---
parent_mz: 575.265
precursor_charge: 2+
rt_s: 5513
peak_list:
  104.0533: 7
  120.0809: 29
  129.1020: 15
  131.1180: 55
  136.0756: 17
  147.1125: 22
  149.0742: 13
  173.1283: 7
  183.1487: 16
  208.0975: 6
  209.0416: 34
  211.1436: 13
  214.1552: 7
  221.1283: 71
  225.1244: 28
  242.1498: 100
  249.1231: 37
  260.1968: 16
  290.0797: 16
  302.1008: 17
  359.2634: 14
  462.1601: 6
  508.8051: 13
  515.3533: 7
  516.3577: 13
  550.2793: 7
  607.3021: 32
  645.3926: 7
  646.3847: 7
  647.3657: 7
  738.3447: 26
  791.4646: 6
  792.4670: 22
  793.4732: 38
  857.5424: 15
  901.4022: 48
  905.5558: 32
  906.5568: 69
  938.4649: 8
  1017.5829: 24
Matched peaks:
104.05 immonium M
120.08 immonium F
136.08 immonium Y
221.13 a2
249.12 b2
550.28 y4
607.30 y5
738.34 y6
901.40 y7
Possible identities:
  TFYMGPMFR: 99%
Chemical formula: C54H76N12O12S2
Theoretical neutral mass: 1148.5147 Da
Bond coverage: 4 of 8
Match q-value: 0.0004
Organism: Liquorilactobacillus hordei
Order not fixed by the main ion series: T1-F2, P6-R9

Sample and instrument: Sample details: organism: Liquorilactobacillus hordei; strain: TMW 1.1822; material: whole culture cells; treatment: none (single culture); time: 10 hour; medium: water kefir medium. Proteolysis was carried out with trypsin. Note that the data were acquired on Q Exactive HF with HCD fragmentation.